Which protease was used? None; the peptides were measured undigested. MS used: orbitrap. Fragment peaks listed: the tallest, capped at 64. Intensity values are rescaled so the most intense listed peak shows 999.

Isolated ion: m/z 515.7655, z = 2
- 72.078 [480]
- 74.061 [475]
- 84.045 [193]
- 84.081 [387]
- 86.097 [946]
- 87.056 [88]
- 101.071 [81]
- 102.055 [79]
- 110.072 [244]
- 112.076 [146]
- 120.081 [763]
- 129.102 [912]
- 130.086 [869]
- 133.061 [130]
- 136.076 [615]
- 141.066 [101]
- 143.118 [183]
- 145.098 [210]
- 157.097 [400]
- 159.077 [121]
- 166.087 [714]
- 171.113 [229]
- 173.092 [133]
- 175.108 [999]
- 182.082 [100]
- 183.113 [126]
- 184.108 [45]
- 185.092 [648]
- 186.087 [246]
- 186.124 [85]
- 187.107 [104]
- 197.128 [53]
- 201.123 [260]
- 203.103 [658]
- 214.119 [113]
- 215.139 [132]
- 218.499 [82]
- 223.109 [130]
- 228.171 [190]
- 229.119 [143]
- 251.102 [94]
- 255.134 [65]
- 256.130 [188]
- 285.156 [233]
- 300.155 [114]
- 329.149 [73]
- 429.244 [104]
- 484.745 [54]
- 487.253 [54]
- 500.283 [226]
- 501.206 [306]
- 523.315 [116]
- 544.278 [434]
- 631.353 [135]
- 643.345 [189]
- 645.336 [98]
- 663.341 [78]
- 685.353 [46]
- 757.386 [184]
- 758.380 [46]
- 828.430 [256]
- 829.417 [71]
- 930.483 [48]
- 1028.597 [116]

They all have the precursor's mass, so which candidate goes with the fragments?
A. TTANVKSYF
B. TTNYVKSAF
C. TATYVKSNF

Option: A; peptide: TTANVKSYF. The b and y ions that match come to 8 for A, 3 for B and 3 for C.

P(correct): 99%
Peak labels:
166.087 → y1
329.149 → y2
544.278 → y4
643.345 → y5
757.386 → y6
828.430 → y7
203.103 → b2
487.253 → b5
185.092 → b2-H2O
256.130 → b3-H2O
685.353 → b7-NH3
74.061 → a1
175.108 → a2
145.098 → internal TA-CO
173.092 → internal TA
186.087 → internal AN
186.124 → internal NV-CO
214.119 → internal NV
223.109 → internal SY-CO
228.171 → internal VK
251.102 → internal SY
285.156 → internal ANV
429.244 → internal NVKS
84.081 → K-NH3 immonium
87.056 → N immonium
120.081 → F immonium
136.076 → Y immonium